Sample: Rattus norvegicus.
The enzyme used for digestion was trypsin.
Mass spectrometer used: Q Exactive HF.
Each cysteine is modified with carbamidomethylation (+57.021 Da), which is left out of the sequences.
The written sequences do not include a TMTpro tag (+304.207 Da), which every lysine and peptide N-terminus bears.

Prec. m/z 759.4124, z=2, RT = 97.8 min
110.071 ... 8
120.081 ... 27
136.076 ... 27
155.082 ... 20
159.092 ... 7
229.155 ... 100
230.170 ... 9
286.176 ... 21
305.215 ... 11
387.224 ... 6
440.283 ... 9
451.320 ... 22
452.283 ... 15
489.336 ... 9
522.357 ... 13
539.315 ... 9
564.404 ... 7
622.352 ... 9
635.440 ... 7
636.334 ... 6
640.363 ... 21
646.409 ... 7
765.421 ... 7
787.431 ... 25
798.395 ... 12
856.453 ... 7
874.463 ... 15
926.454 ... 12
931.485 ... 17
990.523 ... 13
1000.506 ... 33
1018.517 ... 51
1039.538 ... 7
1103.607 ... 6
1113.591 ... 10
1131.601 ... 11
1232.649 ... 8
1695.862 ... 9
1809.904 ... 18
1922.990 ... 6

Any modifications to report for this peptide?
Negative.

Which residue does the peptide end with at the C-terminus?
Leucine or isoleucine, written L/I.

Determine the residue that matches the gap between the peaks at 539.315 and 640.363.
Peak-to-peak difference 101.048; matches threonine (T), residue mass 101.048.

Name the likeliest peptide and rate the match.
FSTFSGSITGPL
Reliability: 99%

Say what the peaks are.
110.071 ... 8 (?)
120.081 ... 27 (immonium F)
136.076 ... 27 (?)
155.082 ... 20 (int(GP))
159.092 ... 7 (?)
229.155 ... 100 (y2)
230.170 ... 9 (?)
286.176 ... 21 (y3)
305.215 ... 11 (tag ion)
387.224 ... 6 (y4)
440.283 ... 9 (?)
451.320 ... 22 (?)
452.283 ... 15 (b1)
489.336 ... 9 (?)
522.357 ... 13 (?)
539.315 ... 9 (b2)
564.404 ... 7 (?)
622.352 ... 9 (b3-H2O)
635.440 ... 7 (?)
636.334 ... 6 (?)
640.363 ... 21 (b3)
646.409 ... 7 (?)
765.421 ... 7 (?)
787.431 ... 25 (b4)
798.395 ... 12 (?)
856.453 ... 7 (b5-H2O)
874.463 ... 15 (b5)
926.454 ... 12 (?)
931.485 ... 17 (b6)
990.523 ... 13 (a7)
1000.506 ... 33 (b7-H2O)
1018.517 ... 51 (b7)
1039.538 ... 7 (?)
1103.607 ... 6 (a8)
1113.591 ... 10 (b8-H2O)
1131.601 ... 11 (b8)
1232.649 ... 8 (b9)
1695.862 ... 9 (?)
1809.904 ... 18 (?)
1922.990 ... 6 (?)

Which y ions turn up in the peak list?
y2, y3 and y4.

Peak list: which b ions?
b1, b2, b3, b4, b5, b6, b7, b8 and b9.